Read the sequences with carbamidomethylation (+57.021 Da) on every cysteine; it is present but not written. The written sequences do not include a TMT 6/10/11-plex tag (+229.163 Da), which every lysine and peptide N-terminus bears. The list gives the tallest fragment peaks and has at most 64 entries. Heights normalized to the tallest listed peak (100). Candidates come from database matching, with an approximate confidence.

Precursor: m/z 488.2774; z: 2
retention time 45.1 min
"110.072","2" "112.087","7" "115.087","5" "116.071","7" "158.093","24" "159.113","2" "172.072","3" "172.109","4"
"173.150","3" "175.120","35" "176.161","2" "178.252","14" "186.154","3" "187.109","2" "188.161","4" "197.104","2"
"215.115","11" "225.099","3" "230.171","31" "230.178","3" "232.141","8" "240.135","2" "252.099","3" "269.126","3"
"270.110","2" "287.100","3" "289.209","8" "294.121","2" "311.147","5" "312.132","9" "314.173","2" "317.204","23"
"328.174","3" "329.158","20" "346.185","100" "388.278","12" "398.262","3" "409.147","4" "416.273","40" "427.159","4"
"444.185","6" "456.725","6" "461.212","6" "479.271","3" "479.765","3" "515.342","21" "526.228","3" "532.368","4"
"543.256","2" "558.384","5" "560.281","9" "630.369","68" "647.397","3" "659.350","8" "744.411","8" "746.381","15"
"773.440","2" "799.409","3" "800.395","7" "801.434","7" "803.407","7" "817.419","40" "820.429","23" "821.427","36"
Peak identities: y1 +R (175.120); y2 +G (232.141); y3 +N (346.185); y4 +D (461.212); y5 +V (560.281); y6 +V (659.350); b1 +S (317.204); b2 +V (416.273); b3 +V (515.342); b4 +D (630.369); b5 +N (744.411); b6 +G (801.434); y1-17 (158.093); y2-17 (215.115); y3-18 (328.174); y3-17 (329.158); y4-17 (444.185); y5-17 (543.256); b2-18 (398.262); a1 (289.209); a2 (388.278); a6 (773.440); parent-18^2 (479.271); parent-17^2 (479.765); internal NG (172.072); internal DNG (287.100); internal VVD (314.173); imm R-17 (112.087); tag ion (230.171)
What it could be:
1. SVVDNGR | 99%
Mods: only the fixed ones
Chemical formula: C37[13C]4H71N12[15N]O14
Theoretical neutral mass: 974.5348 Da
Precursor mass error: +5.6 ppm
Explained intensity: 66%
Backbone bonds with an ion: 6 of 6
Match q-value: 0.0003
Protein: DNA gyrase subunit B (gyrB, B8FXX0)
Protein positions: 80-86
Taxon: Desulfitobacterium hafniense
Observed mass: 974.540 Da
Specificity: one end was not made by the enzyme
Order not shown by the fragments: none

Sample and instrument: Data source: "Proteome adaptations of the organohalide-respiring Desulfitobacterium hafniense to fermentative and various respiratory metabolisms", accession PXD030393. Source species: Desulfitobacterium hafniense DCB-2. Experimental condition: strain: DCB-2; material: cells; extract: OFF-Gel peptide fraction; fraction: 06. The proteins had been digested by trypsin. Spectra were recorded on Orbitrap Fusion Lumos using HCD fragmentation.